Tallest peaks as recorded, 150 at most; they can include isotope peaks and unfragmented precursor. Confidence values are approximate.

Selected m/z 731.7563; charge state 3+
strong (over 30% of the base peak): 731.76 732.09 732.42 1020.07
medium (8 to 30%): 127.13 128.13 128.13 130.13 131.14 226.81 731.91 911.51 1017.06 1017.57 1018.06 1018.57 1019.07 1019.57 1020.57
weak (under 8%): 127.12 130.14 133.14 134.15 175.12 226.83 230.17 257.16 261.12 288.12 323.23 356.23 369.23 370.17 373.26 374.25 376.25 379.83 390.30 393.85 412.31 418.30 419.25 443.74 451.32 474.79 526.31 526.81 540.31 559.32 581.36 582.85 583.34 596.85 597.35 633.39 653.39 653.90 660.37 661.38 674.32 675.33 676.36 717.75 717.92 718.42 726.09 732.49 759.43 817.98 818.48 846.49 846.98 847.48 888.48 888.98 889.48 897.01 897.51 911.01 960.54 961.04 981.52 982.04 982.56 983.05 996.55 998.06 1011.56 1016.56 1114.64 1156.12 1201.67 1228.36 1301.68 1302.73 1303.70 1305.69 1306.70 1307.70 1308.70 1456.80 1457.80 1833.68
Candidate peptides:
#1 (+304.21)-LYRPGTSILEVTGEVVR (confidence 99%)
Modifications: a TMTpro tag on the N-terminus
Formula: C92[13C]7H166N24[15N]2O29
Monoisotopic mass: 2192.2490 Da
Mass error: -0.9 ppm
Explained intensity: 56%
Bonds covered: 15 of 16
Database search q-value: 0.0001
What each peak is:
p^3+i: 732.09
p^3: 731.76
p^3+2i: 732.42
reporter: 130.13
reporter: 128.13
reporter: 127.13
reporter: 131.14
reporter: 128.13
b14^2+i: 911.51
reporter: 127.12
reporter: 130.14
reporter: 134.15
y1: 175.12
b14^2: 911.01
y14: 1456.80
b10^2: 717.92
reporter: 133.14
b10^2+i: 718.42
y14+i: 1457.80
p-NH3^3: 726.09
y7: 759.43
y8: 888.48
b3^2: 369.23
y3: 373.26
b1: 418.30
y8+i: 889.48
b13^2: 846.49
y12: 1302.73
b12^2+i: 818.48
y5: 559.32
b9^2: 653.39
b15^2+i: 961.04
b13^2+i: 846.98
b2: 581.36
y6: 660.37
b9^2+i: 653.90
y11: 1201.67
b12^2: 817.98
b8^2+i: 597.35
y2-NH3: 257.16
b7^2: 540.31
b15^2: 960.54
internal-TGE: 288.12
y10: 1114.64
b8^2: 596.85
b13^2+2i: 847.48
y3-NH3: 356.23
a1: 390.30

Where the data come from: Protein digestion was performed with trypsin. Measured on Orbitrap Fusion Lumos.